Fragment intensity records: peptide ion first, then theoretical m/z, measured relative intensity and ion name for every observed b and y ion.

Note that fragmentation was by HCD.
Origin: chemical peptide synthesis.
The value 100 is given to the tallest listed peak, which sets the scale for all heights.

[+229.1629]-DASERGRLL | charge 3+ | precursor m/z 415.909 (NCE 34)
132.102 26 y1
245.186 8 y2
307.708 42 y5^2
345.197 90 b1
401.287 2 y3
423.219 5 b6^2
451.264 100 y8^2
458.309 34 y4
501.270 4 b7^2
503.266 27 b3
557.812 1 b8^2
632.309 10 b4

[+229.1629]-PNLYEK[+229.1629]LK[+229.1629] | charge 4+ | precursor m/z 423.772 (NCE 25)
245.184 1 y2^2
376.276 41 y1
488.334 100 y4^2
489.360 53 y2
602.361 3 b6^2

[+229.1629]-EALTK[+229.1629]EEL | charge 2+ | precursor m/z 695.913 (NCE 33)
359.213 45 b1
430.250 25 b2
501.323 25 b5^2
543.334 23 b3
565.845 50 b6^2
630.366 100 b7^2
644.382 11 b4
747.445 12 y4
848.493 18 y5
961.577 10 y6
1032.614 24 y7

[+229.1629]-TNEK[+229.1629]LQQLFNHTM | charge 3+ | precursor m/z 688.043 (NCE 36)
150.058 6 y1
251.106 13 y2
331.218 5 b1
388.165 11 y3
445.261 2 b2
466.284 27 b4^2
502.208 3 y4
522.826 23 b5^2
574.303 6 b3
586.856 43 b6^2
650.885 100 b7^2
707.427 80 b8^2
780.961 45 b9^2
837.983 83 b10^2
1044.645 2 b5

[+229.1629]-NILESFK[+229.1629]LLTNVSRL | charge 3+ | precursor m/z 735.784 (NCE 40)
288.203 7 y2
344.213 100 b1
375.235 8 y3
457.297 75 b2
474.303 9 y4
570.381 42 b3
588.346 12 y5
645.895 85 b7^2
689.394 33 y6
699.424 49 b4
702.437 55 b8^2
710.448 8 y10^2
753.964 26 y11^2
758.979 36 b9^2
786.456 22 b5
802.478 37 y7
809.503 23 b10^2
818.485 34 y12^2
866.524 35 b11^2
875.027 28 y13^2
915.562 28 y8
916.058 7 b12^2
931.569 11 y14^2
933.524 6 b6
959.574 17 b13^2
1419.889 4 y10
1506.921 5 y11
1635.963 5 y12

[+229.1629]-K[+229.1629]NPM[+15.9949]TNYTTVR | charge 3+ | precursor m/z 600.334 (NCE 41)
175.119 100 y1
274.187 8 y2
294.218 28 b1^2
351.239 78 b2^2
375.235 14 y3
399.766 18 b3^2
473.283 4 b4^2
476.283 15 y4
580.829 15 b6^2
587.428 9 b1
639.346 17 y5
662.360 5 b7^2
701.471 21 b2
712.884 4 b8^2
753.389 84 y6
854.437 40 y7
1424.761 7 b8

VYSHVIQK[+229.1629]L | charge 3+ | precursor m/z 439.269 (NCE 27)
132.102 29 y1
263.139 12 b2
483.819 45 y6^2
487.230 38 b4
489.360 68 y2
527.335 58 y7^2
586.298 25 b5
592.853 25 b8^2
608.866 100 y8^2
617.418 49 y3
699.382 13 b6
730.502 55 y4
829.571 25 y5

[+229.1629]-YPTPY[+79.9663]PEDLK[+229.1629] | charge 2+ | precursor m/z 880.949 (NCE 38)
376.276 36 y1
393.234 100 b1
415.745 6 y5^2
489.360 71 y2
490.286 8 b2
537.260 1 y6^2
585.786 21 y7^2
591.334 35 b3
604.387 15 y3
636.310 4 y8^2
684.836 2 y9^2
733.429 4 y4
830.482 61 y5
931.416 4 b5
1073.512 5 y6
1170.565 21 y7
1272.539 5 b8
1368.665 8 y9
1385.623 1 b9